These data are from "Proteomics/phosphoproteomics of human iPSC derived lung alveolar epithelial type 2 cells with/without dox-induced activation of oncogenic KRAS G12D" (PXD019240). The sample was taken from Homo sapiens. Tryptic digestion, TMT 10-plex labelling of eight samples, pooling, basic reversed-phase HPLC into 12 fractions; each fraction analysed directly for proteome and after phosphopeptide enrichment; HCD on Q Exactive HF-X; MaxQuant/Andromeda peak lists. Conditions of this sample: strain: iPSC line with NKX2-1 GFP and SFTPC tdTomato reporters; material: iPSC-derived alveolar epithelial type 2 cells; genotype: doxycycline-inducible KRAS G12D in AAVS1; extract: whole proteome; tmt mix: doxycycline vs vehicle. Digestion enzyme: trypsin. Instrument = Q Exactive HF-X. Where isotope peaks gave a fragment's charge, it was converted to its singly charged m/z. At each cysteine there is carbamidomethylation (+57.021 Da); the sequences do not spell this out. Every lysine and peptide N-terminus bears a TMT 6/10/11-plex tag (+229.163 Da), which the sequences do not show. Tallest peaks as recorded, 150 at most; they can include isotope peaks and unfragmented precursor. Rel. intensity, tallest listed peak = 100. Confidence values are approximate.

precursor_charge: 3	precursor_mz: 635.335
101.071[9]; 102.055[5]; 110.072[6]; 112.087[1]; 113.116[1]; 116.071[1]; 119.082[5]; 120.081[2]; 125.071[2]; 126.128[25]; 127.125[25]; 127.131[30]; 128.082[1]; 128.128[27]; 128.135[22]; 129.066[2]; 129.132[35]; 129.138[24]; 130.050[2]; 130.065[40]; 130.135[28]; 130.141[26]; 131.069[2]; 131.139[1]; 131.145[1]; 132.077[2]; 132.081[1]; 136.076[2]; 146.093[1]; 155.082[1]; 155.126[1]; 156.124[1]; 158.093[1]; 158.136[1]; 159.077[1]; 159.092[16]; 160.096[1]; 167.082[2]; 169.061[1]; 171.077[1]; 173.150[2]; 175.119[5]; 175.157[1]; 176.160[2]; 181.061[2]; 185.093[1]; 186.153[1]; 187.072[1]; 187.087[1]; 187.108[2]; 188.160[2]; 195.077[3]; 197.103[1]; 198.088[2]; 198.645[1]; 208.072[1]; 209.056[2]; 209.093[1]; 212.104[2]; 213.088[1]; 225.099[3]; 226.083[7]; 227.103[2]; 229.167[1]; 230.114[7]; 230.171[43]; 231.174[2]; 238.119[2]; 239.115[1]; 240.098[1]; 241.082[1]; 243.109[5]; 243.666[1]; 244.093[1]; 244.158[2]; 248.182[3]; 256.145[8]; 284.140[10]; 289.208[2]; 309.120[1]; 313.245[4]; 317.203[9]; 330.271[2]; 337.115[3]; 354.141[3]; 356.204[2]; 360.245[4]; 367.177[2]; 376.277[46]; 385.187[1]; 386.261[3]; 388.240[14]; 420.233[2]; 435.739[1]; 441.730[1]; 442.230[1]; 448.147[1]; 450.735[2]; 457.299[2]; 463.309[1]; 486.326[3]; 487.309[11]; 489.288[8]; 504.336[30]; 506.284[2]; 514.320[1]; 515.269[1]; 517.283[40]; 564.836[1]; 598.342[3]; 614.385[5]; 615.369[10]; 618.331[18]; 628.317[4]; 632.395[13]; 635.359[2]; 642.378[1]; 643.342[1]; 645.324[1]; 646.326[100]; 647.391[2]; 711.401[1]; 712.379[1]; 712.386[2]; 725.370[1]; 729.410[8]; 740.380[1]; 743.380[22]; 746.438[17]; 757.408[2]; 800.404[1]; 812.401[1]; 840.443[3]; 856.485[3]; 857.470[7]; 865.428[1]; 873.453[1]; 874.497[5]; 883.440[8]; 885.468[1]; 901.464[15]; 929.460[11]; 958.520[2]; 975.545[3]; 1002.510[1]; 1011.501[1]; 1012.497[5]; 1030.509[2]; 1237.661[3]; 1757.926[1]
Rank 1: SAEEPWTQNQQK (confidence 0.99)
Modified residues: only the fixed ones
Chemical formula: C77[13C]8H132N20[15N]2O27
Calculated mass: 1902.9841 Da
Cleavages seen: 11 of 11
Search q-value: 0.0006
Residues the ladder does not order: none
Fragment annotation:
mz,ion
646.33,b4
376.28,y1
230.17,tag ion
517.28,b3
129.13,reporter
127.13,reporter
504.34,y2
130.14,reporter
128.13,reporter
130.14,reporter
126.13,reporter
127.13,reporter
129.14,reporter
743.38,b5
128.14,reporter
618.33,a4
746.44,y4
159.09,imm W
901.46,a6
388.24,b2
632.40,y3
929.46,b6
487.31,y2-NH3
284.14,PW internal
615.37,y3-NH3
101.07,imm Q
317.20,b1
256.15,PW-CO internal
729.41,y4-NH3
489.29,a3
857.47,y5-NH3
230.11,TQ internal
614.39,y3-H2O
874.50,y5
1012.50,b7-H2O
243.11,QN internal
102.06,imm E
628.32,b4-H2O
360.25,a2
975.55,y6
486.33,y2-H2O
958.52,y6-NH3
212.10,TQ-H2O internal
231.17,tag ion iso1
1030.51,b7
227.10,EP internal
367.18,PWT-H2O internal
244.16,y2-NH3^2
289.21,a1
385.19,PWT internal
1002.51,a7
131.14,reporter
131.15,reporter
209.09,EP-H2O internal
160.10,imm W iso1
725.37,b5-H2O